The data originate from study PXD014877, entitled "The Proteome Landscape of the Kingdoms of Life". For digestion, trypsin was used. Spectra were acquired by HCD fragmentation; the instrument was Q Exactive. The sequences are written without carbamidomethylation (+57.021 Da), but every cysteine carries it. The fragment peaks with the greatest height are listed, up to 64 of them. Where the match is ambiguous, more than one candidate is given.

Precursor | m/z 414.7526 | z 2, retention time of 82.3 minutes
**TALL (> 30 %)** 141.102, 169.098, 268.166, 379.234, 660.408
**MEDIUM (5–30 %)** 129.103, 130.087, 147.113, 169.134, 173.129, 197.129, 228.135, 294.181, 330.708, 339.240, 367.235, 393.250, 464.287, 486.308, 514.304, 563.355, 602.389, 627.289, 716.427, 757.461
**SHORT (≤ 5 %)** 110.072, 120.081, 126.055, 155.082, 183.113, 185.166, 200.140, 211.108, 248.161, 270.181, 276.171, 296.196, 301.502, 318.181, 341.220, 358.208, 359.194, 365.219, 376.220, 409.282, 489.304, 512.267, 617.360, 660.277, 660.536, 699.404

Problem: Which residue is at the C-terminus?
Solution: Lysine, i.e. K.

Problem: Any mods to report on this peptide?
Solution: No.

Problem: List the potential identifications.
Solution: APPVAVFK - 99%

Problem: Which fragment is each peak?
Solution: 660.41 -> y6, 141.10 -> a2, 379.23 -> y7 2+, 169.10 -> b2, 268.17 -> int. PVA, 367.24 -> int. PVAV, 464.29 -> y4, 294.18 -> y2, 147.11 -> y1, 330.71 -> y6 2+, 393.25 -> y3, 129.10 -> y1-H2O, 169.13 -> int. PV-CO, 514.30 -> int. PVAVF, 563.36 -> y5, 197.13 -> int. PV, 130.09 -> y1-NH3, 757.46 -> y7, 120.08 -> immonium F, 365.22 -> b4, 276.17 -> y2-H2O, 376.22 -> y3-NH3, 270.18 -> int. VAV, 318.18 -> int. AVF

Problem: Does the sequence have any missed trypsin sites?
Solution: It has none.

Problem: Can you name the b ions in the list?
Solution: b2 and b4.

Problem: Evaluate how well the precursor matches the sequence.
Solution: m/z calculated: 414.7525. Resulting error: +0.1 ppm.